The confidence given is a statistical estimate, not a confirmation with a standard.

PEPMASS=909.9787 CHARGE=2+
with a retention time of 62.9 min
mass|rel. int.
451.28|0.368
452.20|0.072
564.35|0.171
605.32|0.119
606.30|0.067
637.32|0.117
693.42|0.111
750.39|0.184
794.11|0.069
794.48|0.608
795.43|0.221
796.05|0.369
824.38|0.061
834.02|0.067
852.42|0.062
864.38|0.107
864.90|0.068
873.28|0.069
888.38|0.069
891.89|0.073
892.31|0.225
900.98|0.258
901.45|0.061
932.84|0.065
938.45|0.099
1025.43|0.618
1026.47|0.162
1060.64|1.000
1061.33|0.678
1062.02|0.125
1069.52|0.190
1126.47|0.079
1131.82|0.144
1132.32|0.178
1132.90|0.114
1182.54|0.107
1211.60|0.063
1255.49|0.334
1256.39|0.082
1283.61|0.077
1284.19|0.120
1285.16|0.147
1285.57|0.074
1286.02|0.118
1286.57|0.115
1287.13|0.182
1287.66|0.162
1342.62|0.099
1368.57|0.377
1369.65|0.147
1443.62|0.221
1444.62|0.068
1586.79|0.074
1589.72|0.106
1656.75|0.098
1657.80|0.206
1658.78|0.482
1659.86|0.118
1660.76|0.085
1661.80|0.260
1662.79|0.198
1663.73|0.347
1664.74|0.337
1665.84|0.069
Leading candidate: (tmtpro)-ATC(cam)LC(cam)DTEIK(tmtpro)
Probability correct: 0.99
Modified residues: a TMTpro tag on the N-terminus, carbamidomethylation on C3, carbamidomethylation on C5 and a TMTpro tag on K10; Monoisotopic mass: 1817.9513 Da; Precursor error: -4.6 ppm; Share of listed intensity explained: 40%; Bonds covered: 8 of 9; From protein: Cysteine-rich secretory protein 1 (CRISP1, Q9XSD3); Residues: 240-249; Organism: Macaca mulatta; Neutral mass: 1817.943 Da; Residues whose order the peaks leave open: C5-D6
Assignments: y1 451.28, y1 13C 452.20, y2 564.35, b3 637.32, y3 693.42, b4 750.39, y4 794.48, y4 13C 795.43, b5-H2O 892.31, prec-H2O++ 900.98, b6 1025.43, b6 13C 1026.47, y6 1069.52, b7 1126.47, y7 1182.54, b8 1255.49, b8 13C 1256.39, y8 1342.62, b9 1368.57, b9 13C 1369.65, y9 1443.62, y9 13C 1444.62

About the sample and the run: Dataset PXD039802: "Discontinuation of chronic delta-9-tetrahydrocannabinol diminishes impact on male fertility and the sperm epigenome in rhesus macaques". Sample from Macaca mulatta. Experimental condition: run type: fraction series; material: seminal fluid; mixed conditions: pre-THC, moderate THC, heavy THC and post-discontinuation samples plus pooled reference. The peptides come from proteins digested with trypsin. Data acquired on Orbitrap Fusion. Low-resolution MS/MS; allow 0.5 m/z on fragment masses.